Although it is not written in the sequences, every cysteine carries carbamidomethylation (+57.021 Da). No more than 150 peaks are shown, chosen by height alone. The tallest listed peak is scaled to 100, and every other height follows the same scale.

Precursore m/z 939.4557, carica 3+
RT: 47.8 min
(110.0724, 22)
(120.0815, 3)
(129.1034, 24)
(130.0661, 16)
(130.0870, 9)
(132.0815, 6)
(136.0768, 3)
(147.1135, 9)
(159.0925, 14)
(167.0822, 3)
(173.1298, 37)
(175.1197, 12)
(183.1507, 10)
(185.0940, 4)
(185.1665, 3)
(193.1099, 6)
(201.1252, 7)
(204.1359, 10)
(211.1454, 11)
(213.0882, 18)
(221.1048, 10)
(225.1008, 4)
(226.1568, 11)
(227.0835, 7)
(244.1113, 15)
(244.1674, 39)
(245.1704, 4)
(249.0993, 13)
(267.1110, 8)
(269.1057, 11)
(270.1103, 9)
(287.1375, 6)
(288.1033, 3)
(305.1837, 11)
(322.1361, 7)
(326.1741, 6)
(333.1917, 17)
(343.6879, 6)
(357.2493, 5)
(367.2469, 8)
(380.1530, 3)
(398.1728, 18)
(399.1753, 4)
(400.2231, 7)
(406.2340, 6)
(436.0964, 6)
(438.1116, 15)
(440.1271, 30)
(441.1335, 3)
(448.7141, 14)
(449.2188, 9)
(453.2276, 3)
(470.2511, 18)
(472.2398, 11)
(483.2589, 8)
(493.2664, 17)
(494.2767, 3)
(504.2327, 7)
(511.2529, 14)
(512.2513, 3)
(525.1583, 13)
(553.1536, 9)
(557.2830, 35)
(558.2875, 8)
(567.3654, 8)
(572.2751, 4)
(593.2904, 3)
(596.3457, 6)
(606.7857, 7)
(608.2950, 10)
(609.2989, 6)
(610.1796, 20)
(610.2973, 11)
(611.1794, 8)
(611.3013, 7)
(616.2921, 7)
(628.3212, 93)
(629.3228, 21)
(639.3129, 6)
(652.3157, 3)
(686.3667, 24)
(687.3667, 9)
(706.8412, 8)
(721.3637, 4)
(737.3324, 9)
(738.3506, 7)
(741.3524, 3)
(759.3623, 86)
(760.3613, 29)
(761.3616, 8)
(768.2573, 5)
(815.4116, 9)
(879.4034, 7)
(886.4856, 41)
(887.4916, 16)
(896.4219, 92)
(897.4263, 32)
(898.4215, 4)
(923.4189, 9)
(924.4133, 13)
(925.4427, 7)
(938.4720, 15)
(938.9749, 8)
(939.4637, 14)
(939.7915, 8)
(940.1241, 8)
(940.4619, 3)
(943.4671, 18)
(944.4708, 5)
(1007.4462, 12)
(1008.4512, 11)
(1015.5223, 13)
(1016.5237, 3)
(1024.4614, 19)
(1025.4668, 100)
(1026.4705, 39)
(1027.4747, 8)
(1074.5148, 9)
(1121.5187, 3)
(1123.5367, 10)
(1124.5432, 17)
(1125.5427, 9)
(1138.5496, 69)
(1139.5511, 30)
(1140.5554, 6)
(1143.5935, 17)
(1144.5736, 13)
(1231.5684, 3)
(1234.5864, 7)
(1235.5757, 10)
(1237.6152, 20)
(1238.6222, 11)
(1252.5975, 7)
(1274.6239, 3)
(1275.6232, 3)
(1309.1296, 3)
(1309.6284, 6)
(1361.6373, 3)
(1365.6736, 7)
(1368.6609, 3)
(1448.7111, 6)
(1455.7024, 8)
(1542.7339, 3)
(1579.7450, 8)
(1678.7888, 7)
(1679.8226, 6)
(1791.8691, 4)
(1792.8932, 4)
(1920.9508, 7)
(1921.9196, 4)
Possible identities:
1. SIPLRGFDQ[Deamidated]QMSSMVIEHMASHGTR | high
Modifications: deamidation on Q9
Precursor mass error: +8.8 ppm
Share of listed intensity explained: 57%
Measured neutral mass: 2815.345 Da
Fragment matches: 110.0724 imm(H), 120.0815 imm(F), 173.1298 a2+, 175.1197 y1+, 183.1507 internal IP-CO, 201.1252 b2+, 211.1454 internal IP, 225.1008 internal SH, 249.0993 internal EH-H2O, 267.1110 internal EH, 333.1917 y3+, 367.2469 internal PLR, 448.7141 y8++, 449.2188 y8++ iso1, 453.2276 y4-NH3+, 470.2511 y4+, 504.2327 y9-H2O++, 557.2830 y5+, 558.2875 y5+ iso1, 567.3654 b5+, 628.3212 y6+, 629.3228 y6+ iso1, 686.3667 internal PLRGFD, 687.3667 internal PLRGFD iso1, 741.3524 y7-H2O+, 759.3623 y7+, 760.3613 y7+ iso1, 761.3616 y7+ iso2, 879.4034 y8-NH3+, 886.4856 b8+, 887.4916 b8+ iso1, 896.4219 y8+, 897.4263 y8+ iso1, 898.4215 y8+ iso2, 1007.4462 y9-H2O+, 1008.4512 y9-H2O+ iso1, 1015.5223 b9+, 1016.5237 b9+ iso1, 1025.4668 y9+, 1026.4705 y9+ iso1, 1027.4747 y9+ iso2, 1121.5187 y10-NH3+, 1138.5496 y10+, 1139.5511 y10+ iso1, 1140.5554 y10+ iso2, 1143.5935 b10+, 1237.6152 y11+, 1238.6222 y11+ iso1, 1274.6239 b11+, 1275.6232 b11+ iso1, 1368.6609 y12+, 1448.7111 b13+, 1455.7024 y13+, 1542.7339 y14+, 1579.7450 b14+, 1678.7888 b15+, 1791.8691 b16+, 1920.9508 b17+

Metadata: Derived from Homo sapiens. The proteins were cleaved with trypsin. Tandem mass spectra were obtained by HCD.